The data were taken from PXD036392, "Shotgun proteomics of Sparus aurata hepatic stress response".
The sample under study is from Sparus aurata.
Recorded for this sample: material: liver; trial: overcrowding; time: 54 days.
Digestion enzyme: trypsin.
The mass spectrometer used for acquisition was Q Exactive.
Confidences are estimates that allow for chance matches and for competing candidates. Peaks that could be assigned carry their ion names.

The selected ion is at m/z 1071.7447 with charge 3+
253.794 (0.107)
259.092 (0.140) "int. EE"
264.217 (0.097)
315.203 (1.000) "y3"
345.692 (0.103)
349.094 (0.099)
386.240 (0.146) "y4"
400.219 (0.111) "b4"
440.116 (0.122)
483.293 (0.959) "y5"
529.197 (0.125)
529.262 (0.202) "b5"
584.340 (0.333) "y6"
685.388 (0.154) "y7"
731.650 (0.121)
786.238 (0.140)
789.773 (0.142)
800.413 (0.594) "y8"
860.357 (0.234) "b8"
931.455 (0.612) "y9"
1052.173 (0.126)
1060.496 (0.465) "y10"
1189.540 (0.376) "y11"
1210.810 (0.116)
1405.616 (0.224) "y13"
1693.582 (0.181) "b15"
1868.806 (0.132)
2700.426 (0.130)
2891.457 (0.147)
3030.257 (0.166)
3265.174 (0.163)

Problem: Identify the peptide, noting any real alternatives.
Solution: AAKEESEDEDDDDEDDSEEEMDTTPAPAK 0.99